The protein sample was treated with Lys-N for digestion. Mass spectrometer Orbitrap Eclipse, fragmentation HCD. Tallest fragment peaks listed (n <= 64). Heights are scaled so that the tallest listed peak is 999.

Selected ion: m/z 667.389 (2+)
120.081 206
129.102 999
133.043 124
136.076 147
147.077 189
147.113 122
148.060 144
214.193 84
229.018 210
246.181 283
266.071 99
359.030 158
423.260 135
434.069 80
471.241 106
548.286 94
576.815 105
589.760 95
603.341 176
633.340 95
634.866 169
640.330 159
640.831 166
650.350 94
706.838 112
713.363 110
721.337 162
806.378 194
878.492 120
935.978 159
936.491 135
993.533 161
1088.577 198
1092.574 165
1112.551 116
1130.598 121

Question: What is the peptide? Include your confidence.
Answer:
#1 KLVDKFLEDVK [99%]

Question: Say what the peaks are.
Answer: 120.081 (imm F), 129.102 (y(1)-H2O), 147.113 (y(1)), 214.193 (a(2)), 246.181 (y(2)), 603.341 (y(5)), 878.492 (y(7)), 993.533 (y(8)), 1088.577 (b(9)), 1092.574 (y(9))

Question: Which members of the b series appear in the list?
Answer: b9.

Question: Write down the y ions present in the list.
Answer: y1, y2, y5, y7, y8 and y9.

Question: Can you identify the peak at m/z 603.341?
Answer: The signal at m/z 603.341 is annotated y(5): the last 5 residues (LEDVK), charge 1+.